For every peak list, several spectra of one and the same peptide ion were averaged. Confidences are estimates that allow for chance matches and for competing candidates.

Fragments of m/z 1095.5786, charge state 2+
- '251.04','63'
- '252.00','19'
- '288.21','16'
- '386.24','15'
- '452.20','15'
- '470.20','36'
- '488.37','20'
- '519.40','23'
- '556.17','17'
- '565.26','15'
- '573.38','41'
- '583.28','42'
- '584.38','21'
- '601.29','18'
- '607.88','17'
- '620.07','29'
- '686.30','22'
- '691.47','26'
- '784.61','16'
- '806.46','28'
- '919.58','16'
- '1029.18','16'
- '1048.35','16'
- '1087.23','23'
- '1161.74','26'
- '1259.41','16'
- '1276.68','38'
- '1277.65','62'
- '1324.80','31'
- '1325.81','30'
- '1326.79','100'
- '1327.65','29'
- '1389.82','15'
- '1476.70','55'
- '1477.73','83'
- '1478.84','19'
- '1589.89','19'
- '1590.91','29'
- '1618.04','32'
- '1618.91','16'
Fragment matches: y5 = 519.40, y7 +AT = 691.47, y8 +D = 806.46, y9 +I = 919.58, y11 +NQ = 1161.74, y12 +D = 1276.68, y13 +L = 1389.82, y14 +S = 1476.70, y15 +L = 1589.89, b5 = 488.37, b6 +L = 601.29, b5-H2O = 470.20, b6-H2O = 583.28, a6 = 573.38, b6-H2O iso1 = 584.38
Sequences that fit: {"LSEGTLLSLDNQIDATTGTIK": 0.99}
Molecular formula: C93H160N24O36
Calculated mass: 2189.1427 Da
Intensity explained: 36%
Protein match: Multidrug resistance protein MdtA (mdtA, P76397)
Residues: 271-291
Taxon: Escherichia coli

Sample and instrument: Organism of origin: Escherichia coli. The technique used to fragment the peptides was HCD. Fragment tolerance: 0.5 m/z.